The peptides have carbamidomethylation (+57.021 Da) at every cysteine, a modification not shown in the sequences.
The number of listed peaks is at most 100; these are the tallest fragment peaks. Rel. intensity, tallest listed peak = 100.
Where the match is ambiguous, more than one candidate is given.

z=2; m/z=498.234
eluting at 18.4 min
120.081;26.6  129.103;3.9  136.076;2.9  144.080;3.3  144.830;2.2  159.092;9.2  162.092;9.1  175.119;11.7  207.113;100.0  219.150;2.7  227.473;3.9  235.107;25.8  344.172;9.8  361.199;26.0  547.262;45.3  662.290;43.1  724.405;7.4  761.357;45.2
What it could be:
  SFVDGEWR, probability 0.99
Mods: none
Calculated mass: 994.4508 Da
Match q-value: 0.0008
Protein: Esterase YbfF (ybfF, P75736)
Species: Escherichia coli
Measured neutral mass: 994.453 Da
Order not shown by the fragments: S1-F2, G5-E6
Assignments:
m/z 120.081: imm. F
m/z 159.092: imm. W
m/z 175.119: y1
m/z 207.113: a2
m/z 235.107: b2
m/z 344.172: y2-NH3
m/z 361.199: y2
m/z 547.262: y4
m/z 662.290: y5
m/z 761.357: y6

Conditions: The sample was taken from Escherichia coli. Experimental condition: strain: JW0336 (Keio collection, lacI deletion); material: affinity-purified Pdu microcompartments; treatment: L-arabinose induction; dose: 0.4% L-arabinose; time: 1 h induction; medium: M9 minimal medium with 0.2% glucose; extract: SDS-PAGE gel band tryptic digest; method: nanoLC C18, solariX XR FT-ICR, HCD MS/MS. Digestion was done with trypsin. Precursor fragmentation: HCD.